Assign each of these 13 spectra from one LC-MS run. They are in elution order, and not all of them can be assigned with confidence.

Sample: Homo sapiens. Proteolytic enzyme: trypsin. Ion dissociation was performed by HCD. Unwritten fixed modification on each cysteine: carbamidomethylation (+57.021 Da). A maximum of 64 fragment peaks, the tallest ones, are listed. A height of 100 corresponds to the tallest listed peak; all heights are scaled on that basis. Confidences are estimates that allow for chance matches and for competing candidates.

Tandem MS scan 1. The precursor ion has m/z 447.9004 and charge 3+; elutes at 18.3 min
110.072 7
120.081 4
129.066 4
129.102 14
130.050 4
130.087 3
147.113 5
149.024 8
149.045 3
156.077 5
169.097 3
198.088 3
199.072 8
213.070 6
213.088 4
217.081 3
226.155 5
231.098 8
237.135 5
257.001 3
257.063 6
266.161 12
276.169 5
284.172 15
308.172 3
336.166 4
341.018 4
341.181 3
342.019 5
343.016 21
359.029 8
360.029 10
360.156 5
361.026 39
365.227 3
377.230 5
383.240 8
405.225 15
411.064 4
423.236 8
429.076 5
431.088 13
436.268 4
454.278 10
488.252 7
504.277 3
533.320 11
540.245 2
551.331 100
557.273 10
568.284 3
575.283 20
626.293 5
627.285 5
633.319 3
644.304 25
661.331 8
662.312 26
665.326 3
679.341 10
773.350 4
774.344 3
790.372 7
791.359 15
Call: KPDFSSQ(+0.98)PAVHK - 85%; or KPDFSSQPAVHK selected as M+1 - 15%
The 1 Da shift has two readings: isotope or deamidation.
Elemental formula: C60H92N16O19
Bond coverage: 10 of 11
Taxon: Homo sapiens
Ions assigned (top candidate):
* 147.113 = y1+
* 284.172 = y2+
* 383.240 = y3+
* 454.278 = y4+
* 551.331 = y5+
* 276.169 = y5++
* 226.155 = b2+
* 341.181 = b3+
* 488.252 = b4+
* 575.283 = b5+
* 662.312 = b6+
* 791.359 = b7+
* 129.102 = y1-H2O+
* 130.087 = y1-NH3+
* 266.161 = y2-H2O+
* 365.227 = y3-H2O+
* 436.268 = y4-H2O+
* 557.273 = b5-H2O+
* 644.304 = b6-H2O+
* 773.350 = b7-H2O+
* 169.097 = int(PA)
* 199.072 = int(SQ(+0.98)-H2O)
* 213.088 = int(PD)
* 217.081 = int(SQ(+0.98))
* 237.135 = int(VH)
* 308.172 = int(AVH)
* 360.156 = int(PDF)
* 405.225 = int(PAVH)
* 110.072 = Imm-H
* 120.081 = Imm-F

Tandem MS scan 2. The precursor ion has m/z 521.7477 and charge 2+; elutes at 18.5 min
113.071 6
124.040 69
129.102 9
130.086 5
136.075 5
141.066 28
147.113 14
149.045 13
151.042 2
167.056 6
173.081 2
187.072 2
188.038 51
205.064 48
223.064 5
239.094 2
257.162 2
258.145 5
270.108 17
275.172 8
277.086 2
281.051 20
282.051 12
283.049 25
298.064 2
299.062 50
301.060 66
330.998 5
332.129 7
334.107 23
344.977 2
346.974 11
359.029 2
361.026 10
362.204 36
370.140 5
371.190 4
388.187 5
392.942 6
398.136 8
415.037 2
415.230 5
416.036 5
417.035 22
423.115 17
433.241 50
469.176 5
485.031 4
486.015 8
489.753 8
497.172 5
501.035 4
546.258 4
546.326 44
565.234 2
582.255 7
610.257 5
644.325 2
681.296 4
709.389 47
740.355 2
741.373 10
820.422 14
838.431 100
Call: GM(+15.99)EYLASQK - 99%
Elemental formula: C44H71N11O16S
Bond coverage: 7 of 8
Ions assigned:
* 147.113 = y1+
* 275.172 = y2+
* 362.204 = y3+
* 433.241 = y4+
* 546.326 = y5+
* 709.389 = y6+
* 838.431 = y7+
* 205.064 = b2+
* 334.107 = b3+
* 497.172 = b4+
* 610.257 = b5+
* 681.296 = b6+
* 129.102 = y1-H2O+
* 130.086 = y1-NH3+
* 257.162 = y2-H2O+
* 258.145 = y2-NH3+
* 415.230 = y4-H2O+
* 820.422 = y7-H2O+
* 141.066 = b2-CH4SO+
* 270.108 = b3-CH4SO+
* 546.258 = b5-CH4SO+
* 469.176 = a4+
* 277.086 = int(M(+15.99)E)
* 136.075 = Imm-Y

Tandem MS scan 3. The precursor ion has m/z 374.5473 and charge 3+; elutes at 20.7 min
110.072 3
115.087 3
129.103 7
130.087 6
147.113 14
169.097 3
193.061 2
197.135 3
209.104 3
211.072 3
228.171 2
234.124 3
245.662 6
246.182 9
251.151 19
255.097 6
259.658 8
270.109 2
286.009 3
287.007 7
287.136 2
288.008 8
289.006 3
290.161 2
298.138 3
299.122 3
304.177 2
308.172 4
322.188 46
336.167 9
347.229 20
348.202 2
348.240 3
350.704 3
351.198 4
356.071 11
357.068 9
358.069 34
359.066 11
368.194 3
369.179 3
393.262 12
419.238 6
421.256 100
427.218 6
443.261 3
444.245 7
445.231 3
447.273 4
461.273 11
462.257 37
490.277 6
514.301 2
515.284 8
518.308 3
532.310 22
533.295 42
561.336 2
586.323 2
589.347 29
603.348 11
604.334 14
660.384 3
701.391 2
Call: LHAVPAAN(+0.98)TVK - 98%
Elemental formula: C50H84N14O15
Bond coverage: 9 of 10
Taxon: Homo sapiens
Ions assigned:
* 147.113 = y1+
* 246.182 = y2+
* 347.229 = y3+
* 462.257 = y4+
* 533.295 = y5+
* 604.334 = y6+
* 701.391 = y7+
* 351.198 = y7++
* 251.151 = b2+
* 322.188 = b3+
* 421.256 = b4+
* 518.308 = b5+
* 259.658 = b5++
* 589.347 = b6+
* 660.384 = b7+
* 129.103 = y1-H2O+
* 130.087 = y1-NH3+
* 228.171 = y2-H2O+
* 444.245 = y4-H2O+
* 445.231 = y4-NH3+
* 515.284 = y5-H2O+
* 586.323 = y6-H2O+
* 304.177 = b3-H2O+
* 393.262 = a4+
* 169.097 = int(PA)
* 209.104 = int(HA)
* 308.172 = int(HAV)
* 110.072 = Imm-H

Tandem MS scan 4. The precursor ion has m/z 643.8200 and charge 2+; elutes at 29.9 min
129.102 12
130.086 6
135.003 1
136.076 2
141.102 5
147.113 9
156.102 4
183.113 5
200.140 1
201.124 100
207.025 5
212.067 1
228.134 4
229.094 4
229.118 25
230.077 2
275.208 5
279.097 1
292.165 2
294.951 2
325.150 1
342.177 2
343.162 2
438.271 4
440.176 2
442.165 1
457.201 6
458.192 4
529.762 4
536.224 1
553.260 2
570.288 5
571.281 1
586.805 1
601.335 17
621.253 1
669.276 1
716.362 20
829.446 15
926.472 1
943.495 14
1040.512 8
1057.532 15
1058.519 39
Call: DINNIDYYKK selected as M+1 - 40%; or DINN(+0.98)IDYYKK - 35%; or DIN(+0.98)NIDYYKK - 15%
Taxon: Homo sapiens
Ions assigned (top candidate):
* 147.113 = y1+
* 275.208 = y2+
* 438.271 = y3+
* 601.335 = y4+
* 716.362 = y5+
* 829.446 = y6+
* 943.495 = y7+
* 1057.532 = y8+
* 229.118 = b2+
* 343.162 = b3+
* 457.201 = b4+
* 570.288 = b5+
* 129.102 = y1-H2O+
* 130.086 = y1-NH3+
* 1040.512 = y8-NH3+
* 325.150 = b3-H2O+
* 440.176 = b4-NH3+
* 553.260 = b5-NH3+
* 201.124 = a2+
* 200.140 = int(IN-CO)
* 228.134 = int(IN)
* 229.094 = int(NN)
* 279.097 = int(DY)
* 292.165 = int(YK)
* 342.177 = int(INN)
* 136.076 = Imm-Y

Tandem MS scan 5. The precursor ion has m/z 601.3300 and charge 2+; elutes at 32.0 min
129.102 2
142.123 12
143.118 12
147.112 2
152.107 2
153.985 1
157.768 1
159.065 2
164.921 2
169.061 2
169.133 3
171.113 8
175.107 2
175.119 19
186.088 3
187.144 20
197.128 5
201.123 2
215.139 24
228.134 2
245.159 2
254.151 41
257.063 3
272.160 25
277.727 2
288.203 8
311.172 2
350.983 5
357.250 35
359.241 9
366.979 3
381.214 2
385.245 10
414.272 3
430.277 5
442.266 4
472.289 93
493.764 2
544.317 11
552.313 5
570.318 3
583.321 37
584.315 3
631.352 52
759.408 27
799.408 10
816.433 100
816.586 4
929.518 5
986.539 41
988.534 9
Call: LTGLGQSNAALR selected as M+1 - 90%
Elemental formula: C50H89N17O17
Bond coverage: 10 of 11
Taxon: Homo sapiens
Ions assigned:
* 175.119 = y1+
* 288.203 = y2+
* 359.241 = y3+
* 430.277 = y4+
* 544.317 = y5+
* 631.352 = y6+
* 759.408 = y7+
* 816.433 = y8+
* 929.518 = y9+
* 986.539 = y10+
* 215.139 = b2+
* 272.160 = b3+
* 385.245 = b4+
* 442.266 = b5+
* 570.318 = b6+
* 799.408 = y8-NH3+
* 197.128 = b2-H2O+
* 254.151 = b3-H2O+
* 552.313 = b6-H2O+
* 187.144 = a2+
* 357.250 = a4+
* 414.272 = a5+
* 143.118 = int(GL-CO)
* 171.113 = int(GL)
* 186.088 = int(GQ)
* 228.134 = int(GLG)

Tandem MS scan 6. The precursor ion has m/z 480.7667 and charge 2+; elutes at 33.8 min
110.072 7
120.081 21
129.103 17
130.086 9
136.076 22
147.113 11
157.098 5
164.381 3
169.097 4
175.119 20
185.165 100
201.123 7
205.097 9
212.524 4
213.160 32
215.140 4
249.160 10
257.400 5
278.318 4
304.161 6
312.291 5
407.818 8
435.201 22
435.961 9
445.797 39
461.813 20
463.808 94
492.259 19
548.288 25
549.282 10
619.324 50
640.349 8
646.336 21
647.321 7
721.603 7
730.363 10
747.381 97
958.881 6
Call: LVQALMER selected as M+1 - 90%
Elemental formula: C41H74N12O12S
Bond coverage: 6 of 7
Taxon: Homo sapiens
Ions assigned:
* 175.119 = y1+
* 304.161 = y2+
* 435.201 = y3+
* 548.288 = y4+
* 619.324 = y5+
* 747.381 = y6+
* 213.160 = b2+
* 730.363 = y6-NH3+
* 185.165 = a2+

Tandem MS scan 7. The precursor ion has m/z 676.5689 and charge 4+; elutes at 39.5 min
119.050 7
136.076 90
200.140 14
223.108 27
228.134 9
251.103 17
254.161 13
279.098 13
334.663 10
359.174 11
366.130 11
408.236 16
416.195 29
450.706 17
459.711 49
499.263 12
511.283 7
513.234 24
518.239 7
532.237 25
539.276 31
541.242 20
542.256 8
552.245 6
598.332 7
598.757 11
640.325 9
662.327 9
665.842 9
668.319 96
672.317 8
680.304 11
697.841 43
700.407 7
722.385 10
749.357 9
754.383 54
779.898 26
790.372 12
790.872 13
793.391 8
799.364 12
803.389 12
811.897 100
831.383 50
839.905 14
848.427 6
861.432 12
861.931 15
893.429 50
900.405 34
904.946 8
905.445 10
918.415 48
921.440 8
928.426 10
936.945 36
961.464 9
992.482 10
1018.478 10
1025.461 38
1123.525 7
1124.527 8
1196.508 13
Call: RPPGMEYSYDINRVPEEQM(+15.99)TFK - 99%
Elemental formula: C118H179N31O38S2
Bond coverage: 12 of 21
Taxon: Homo sapiens
Ions assigned:
* 799.364 = y6+
* 1025.461 = y8+
* 513.234 = y8++
* 1124.527 = y9+
* 697.841 = y11++
* 754.383 = y12++
* 811.897 = y13++
* 893.429 = y14++
* 936.945 = y15++
* 1018.478 = y16++
* 254.161 = b2+
* 408.236 = b4+
* 539.276 = b5+
* 668.319 = b6+
* 334.663 = b6++
* 831.383 = b7+
* 416.195 = b7++
* 918.415 = b8+
* 459.711 = b8++
* 541.242 = b9++
* 1196.508 = b10+
* 598.757 = b10++
* 790.372 = b13++
* 839.905 = b14++
* 961.464 = y8-CH4SO+
* 665.842 = y11-CH4SO++
* 722.385 = y12-CH4SO++
* 779.898 = y13-CH4SO++
* 803.389 = y13-NH3++
* 861.432 = y14-CH4SO++
* 904.946 = y15-CH4SO++
* 900.405 = b8-H2O+
* 450.706 = b8-H2O++
* 532.237 = b9-H2O++
* 511.283 = a5+
* 640.325 = a6+
* 672.317 = prec-NH3++++
* 200.140 = int(IN-CO)
* 223.108 = int(YS-CO)
* 228.134 = int(IN)
* 251.103 = int(YS)
* 279.098 = int(YD)
* 366.130 = int(SYD)
* 499.263 = int(DINR)
* 136.076 = Imm-Y
* 790.872 = b13++ iso1
* 861.931 = y14-CH4SO++ iso1
* 905.445 = y15-CH4SO++ iso1

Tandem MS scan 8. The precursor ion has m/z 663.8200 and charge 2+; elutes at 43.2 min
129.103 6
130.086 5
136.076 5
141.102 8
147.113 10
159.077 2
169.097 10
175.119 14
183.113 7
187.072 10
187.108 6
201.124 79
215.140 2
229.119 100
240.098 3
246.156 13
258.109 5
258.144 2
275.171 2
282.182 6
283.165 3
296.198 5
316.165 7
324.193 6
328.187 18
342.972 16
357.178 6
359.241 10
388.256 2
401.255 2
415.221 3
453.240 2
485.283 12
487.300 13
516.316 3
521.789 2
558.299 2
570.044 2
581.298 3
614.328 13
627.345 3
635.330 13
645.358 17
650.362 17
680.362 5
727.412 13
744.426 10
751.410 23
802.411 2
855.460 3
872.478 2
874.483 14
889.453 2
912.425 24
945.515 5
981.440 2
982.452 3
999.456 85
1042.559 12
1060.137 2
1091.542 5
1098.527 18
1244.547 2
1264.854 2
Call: DLVSCTYQ(+0.98)LAR - 99%
Elemental formula: C56H91N15O20S
Bond coverage: 6 of 10
Taxon: Homo sapiens
Ions assigned:
* 175.119 = y1+
* 246.156 = y2+
* 359.241 = y3+
* 912.425 = y7+
* 999.456 = y8+
* 1098.527 = y9+
* 229.119 = b2+
* 328.187 = b3+
* 415.221 = b4+
* 981.440 = y8-H2O+
* 201.124 = a2+
* 169.097 = int(VS-H2O)
* 187.108 = int(VS)
* 136.076 = Imm-Y
* 982.452 = y8-H2O+ iso1

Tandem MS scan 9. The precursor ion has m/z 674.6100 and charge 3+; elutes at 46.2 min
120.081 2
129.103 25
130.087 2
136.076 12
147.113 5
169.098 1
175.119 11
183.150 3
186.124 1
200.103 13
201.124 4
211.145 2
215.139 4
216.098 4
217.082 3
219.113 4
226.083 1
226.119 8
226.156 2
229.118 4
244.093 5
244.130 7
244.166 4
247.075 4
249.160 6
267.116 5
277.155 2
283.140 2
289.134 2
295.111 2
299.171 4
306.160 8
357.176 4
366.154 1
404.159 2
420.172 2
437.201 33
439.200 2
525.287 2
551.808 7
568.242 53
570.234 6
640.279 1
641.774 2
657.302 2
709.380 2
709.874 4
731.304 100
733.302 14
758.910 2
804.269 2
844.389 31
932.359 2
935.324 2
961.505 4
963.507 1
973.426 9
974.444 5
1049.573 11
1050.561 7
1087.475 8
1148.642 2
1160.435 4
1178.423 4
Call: MDKPSN(+0.98)CTNELYMMMR - 80%; or MDKPSNCTNELYMMMR selected as M+1 - 10%; or anything else - 10%
The 1 Da shift has two readings: isotope or deamidation.
Taxon: Homo sapiens
Ions assigned (top candidate):
* 175.119 = y1+
* 306.160 = y2+
* 437.201 = y3+
* 568.242 = y4+
* 731.304 = y5+
* 366.154 = y5++
* 844.389 = y6+
* 973.426 = y7+
* 1087.475 = y8+
* 247.075 = b2+
* 289.134 = y2-NH3+
* 420.172 = y3-NH3+
* 1160.435 = b10-H2O+
* 216.098 = int(TN)
* 226.083 = int(NE-H2O)
* 226.156 = int(KP)
* 244.093 = int(NE)
* 244.130 = int(DK)
* 249.160 = int(LY-CO)
* 267.116 = int(YM-CO)
* 277.155 = int(LY)
* 295.111 = int(YM)
* 357.176 = int(NEL)
* 136.076 = Imm-Y

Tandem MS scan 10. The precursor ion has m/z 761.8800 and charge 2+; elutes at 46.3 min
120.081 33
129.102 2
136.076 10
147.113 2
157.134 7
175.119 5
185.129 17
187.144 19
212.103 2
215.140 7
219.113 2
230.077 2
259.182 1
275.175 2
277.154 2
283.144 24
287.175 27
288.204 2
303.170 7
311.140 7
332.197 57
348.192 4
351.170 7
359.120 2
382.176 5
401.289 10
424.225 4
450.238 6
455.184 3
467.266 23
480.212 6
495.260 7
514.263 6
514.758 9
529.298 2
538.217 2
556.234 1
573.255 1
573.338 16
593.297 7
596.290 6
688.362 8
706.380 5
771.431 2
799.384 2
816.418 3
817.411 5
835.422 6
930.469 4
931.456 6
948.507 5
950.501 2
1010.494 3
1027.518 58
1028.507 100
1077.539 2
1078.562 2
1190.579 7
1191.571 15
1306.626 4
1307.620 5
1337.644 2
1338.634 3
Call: LAFYPN(+0.98)QDGDILR - 55%; or LAFYPNQ(+0.98)DGDILR - 40%
The doubt is over which residue is modified.
Taxon: Homo sapiens
Ions assigned (top candidate):
* 175.119 = y1+
* 288.204 = y2+
* 401.289 = y3+
* 573.338 = y5+
* 688.362 = y6+
* 816.418 = y7+
* 931.456 = y8+
* 1028.507 = y9+
* 514.758 = y9++
* 1191.571 = y10+
* 596.290 = y10++
* 1338.634 = y11+
* 185.129 = b2+
* 332.197 = b3+
* 495.260 = b4+
* 799.384 = y7-NH3+
* 1010.494 = y9-H2O+
* 157.134 = a2+
* 467.266 = a4+
* 219.113 = int(AF)
* 283.144 = int(FY-CO)
* 311.140 = int(FY)
* 359.120 = int(N(+0.98)QD)
* 382.176 = int(AFY)
* 120.081 = Imm-F
* 136.076 = Imm-Y

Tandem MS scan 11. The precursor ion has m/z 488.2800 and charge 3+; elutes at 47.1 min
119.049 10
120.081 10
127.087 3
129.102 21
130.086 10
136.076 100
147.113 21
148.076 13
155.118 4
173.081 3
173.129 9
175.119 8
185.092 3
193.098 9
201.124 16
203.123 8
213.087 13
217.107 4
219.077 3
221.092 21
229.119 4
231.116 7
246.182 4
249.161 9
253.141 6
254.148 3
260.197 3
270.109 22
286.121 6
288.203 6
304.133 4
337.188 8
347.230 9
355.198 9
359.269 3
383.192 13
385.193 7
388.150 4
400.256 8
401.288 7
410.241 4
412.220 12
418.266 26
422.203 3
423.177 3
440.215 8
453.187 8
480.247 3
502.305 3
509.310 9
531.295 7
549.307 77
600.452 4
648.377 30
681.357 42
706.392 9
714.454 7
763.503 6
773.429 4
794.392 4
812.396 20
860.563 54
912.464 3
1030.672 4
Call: YGPDGLPYLKVLK - 99%
Elemental formula: C71H111N15O18
Bond coverage: 8 of 12
Taxon: Homo sapiens
Ions assigned:
* 147.113 = y1+
* 260.197 = y2+
* 359.269 = y3+
* 600.452 = y5+
* 763.503 = y6+
* 860.563 = y7+
* 1030.672 = y9+
* 221.092 = b2+
* 129.102 = y1-H2O+
* 130.086 = y1-NH3+
* 193.098 = a2+
* 270.109 = int(GPD)
* 383.192 = int(PDGL)
* 480.247 = int(PDGLP)
* 502.305 = int(PYLK)
* 714.454 = int(PYLKVL)
* 136.076 = Imm-Y

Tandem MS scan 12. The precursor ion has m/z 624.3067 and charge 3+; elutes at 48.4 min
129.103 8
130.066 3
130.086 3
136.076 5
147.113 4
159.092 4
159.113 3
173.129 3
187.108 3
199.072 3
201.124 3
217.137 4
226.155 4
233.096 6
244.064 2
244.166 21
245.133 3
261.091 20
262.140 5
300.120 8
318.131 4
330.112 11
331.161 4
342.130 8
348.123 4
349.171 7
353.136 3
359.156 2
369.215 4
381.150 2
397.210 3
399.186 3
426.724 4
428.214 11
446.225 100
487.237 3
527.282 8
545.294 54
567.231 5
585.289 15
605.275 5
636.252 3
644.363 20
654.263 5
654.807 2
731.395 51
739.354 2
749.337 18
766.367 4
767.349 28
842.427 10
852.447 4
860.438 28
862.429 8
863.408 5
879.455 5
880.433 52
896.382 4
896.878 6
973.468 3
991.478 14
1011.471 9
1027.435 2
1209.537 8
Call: N(+0.98)QHWSLIMESVVPSDK - 80%; or NQ(+0.98)HWSLIMESVVPSDK - 15%
The doubt is over which residue is modified.
Taxon: Homo sapiens
Ions assigned (top candidate):
* 147.113 = y1+
* 262.140 = y2+
* 349.171 = y3+
* 446.225 = y4+
* 545.294 = y5+
* 644.363 = y6+
* 731.395 = y7+
* 860.438 = y8+
* 991.478 = y9+
* 381.150 = b3+
* 567.231 = b4+
* 654.263 = b5+
* 767.349 = b6+
* 880.433 = b7+
* 1011.471 = b8+
* 129.103 = y1-H2O+
* 130.086 = y1-NH3+
* 331.161 = y3-H2O+
* 428.214 = y4-H2O+
* 527.282 = y5-H2O+
* 842.427 = y8-H2O+
* 973.468 = y9-H2O+
* 487.237 = y9-H2O++
* 636.252 = b5-H2O+
* 749.337 = b6-H2O+
* 862.429 = b7-H2O+
* 863.408 = b7-NH3+
* 1209.537 = b10-H2O+
* 605.275 = b10-H2O++
* 654.807 = b11-H2O++
* 739.354 = a6+
* 159.113 = int(SV-CO)
* 173.129 = int(SL-CO)
* 187.108 = int(SV)
* 201.124 = int(SL)
* 217.137 = int(IM-CO)
* 233.096 = int(ME-CO)
* 245.133 = int(IM)
* 261.091 = int(ME)
* 300.120 = int(PSD)
* 330.112 = int(MES-H2O)
* 348.123 = int(MES)
* 399.186 = int(VPSD)
* 159.092 = Imm-W

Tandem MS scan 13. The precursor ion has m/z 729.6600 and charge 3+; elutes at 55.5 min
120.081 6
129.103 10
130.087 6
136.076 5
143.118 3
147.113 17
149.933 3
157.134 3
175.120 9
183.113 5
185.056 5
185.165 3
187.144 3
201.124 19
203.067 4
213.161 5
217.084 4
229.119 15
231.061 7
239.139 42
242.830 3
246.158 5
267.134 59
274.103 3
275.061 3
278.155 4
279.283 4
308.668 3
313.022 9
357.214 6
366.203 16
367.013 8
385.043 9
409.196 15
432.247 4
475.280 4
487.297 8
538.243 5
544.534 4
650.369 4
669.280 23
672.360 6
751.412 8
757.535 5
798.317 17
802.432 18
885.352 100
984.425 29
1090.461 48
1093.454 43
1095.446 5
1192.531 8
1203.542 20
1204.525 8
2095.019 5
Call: DDATEKDLSDLVSEMEMMK - 90%
Elemental formula: C88H147N21O37S3
Bond coverage: 10 of 18
Taxon: Homo sapiens
Ions assigned:
* 147.113 = y1+
* 278.155 = y2+
* 409.196 = y3+
* 538.243 = y4+
* 669.280 = y5+
* 798.317 = y6+
* 885.352 = y7+
* 984.425 = y8+
* 231.061 = b2+
* 1090.461 = b10+
* 1203.542 = b11+
* 129.103 = y1-H2O+
* 130.087 = y1-NH3+
* 203.067 = a2+
* 274.103 = a3+
* 183.113 = int(LS-H2O)
* 185.165 = int(LV-CO)
* 201.124 = int(LS)
* 213.161 = int(LV)
* 217.084 = int(SE)
* 229.119 = int(DL)
* 357.214 = int(KDL)